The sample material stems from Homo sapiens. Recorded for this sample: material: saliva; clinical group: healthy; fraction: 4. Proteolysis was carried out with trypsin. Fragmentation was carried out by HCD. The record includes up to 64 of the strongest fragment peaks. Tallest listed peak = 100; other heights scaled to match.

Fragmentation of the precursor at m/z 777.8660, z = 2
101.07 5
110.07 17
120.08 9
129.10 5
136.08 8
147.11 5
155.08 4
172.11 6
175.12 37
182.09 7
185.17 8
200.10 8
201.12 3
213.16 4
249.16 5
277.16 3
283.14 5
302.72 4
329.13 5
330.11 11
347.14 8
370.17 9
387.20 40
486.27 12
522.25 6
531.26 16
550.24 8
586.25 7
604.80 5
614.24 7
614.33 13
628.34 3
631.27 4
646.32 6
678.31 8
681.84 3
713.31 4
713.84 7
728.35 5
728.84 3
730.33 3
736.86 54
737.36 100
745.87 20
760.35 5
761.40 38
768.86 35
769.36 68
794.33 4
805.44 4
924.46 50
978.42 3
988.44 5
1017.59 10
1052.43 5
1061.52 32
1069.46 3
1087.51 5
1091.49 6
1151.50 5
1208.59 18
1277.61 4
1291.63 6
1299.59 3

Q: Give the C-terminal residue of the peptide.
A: Arginine (R).

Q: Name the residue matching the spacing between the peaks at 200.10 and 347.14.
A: Here the gap is 147.04, a match for methionine (M) with oxidation with its residue mass of 147.04.

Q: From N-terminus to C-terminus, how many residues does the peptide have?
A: Length: 12 residues.

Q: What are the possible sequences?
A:
1. QAM[Oxidation]FHYFQVPDR (prob. 99%)

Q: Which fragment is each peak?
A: 101.07 -> a1+, 110.07 -> immonium H, 120.08 -> immonium F, 136.08 -> immonium Y, 172.11 -> a2+, 175.12 -> y1+, 182.09 -> b2-H2O+, 200.10 -> b2+, 283.14 -> b3-CH4SO+, 329.13 -> b3-H2O+, 330.11 -> b3-NH3+, 347.14 -> b3+, 370.17 -> y3-NH3+, 387.20 -> y3+, 486.27 -> y4+, 531.26 -> y8++, 604.80 -> y9++, 614.24 -> b5-NH3+, 614.33 -> y5+, 631.27 -> b5+, 646.32 -> y10-CH4SO++, 678.31 -> y10++, 681.84 -> y11-CH4SO++, 713.84 -> y11++, 730.33 -> b6-CH4SO+, 745.87 -> prec-CH4SO++, 761.40 -> y6+, 768.86 -> prec-H2O++, 769.36 -> prec-NH3++, 794.33 -> b6+, 924.46 -> y7+, 1052.43 -> b8-NH3+, 1061.52 -> y8+, 1069.46 -> b8+, 1151.50 -> b9-NH3+, 1208.59 -> y9+, 1291.63 -> y10-CH4SO+

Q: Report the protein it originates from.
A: N-acetyl-D-glucosamine kinase (NAGK, Q9UJ70), residues 186 to 197.

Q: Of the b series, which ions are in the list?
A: b2, b3, b5, b6 and b8.

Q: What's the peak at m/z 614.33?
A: Assignment for m/z 614.33: y5+, i.e. the last 5 residues (QVPDR), charge 1+.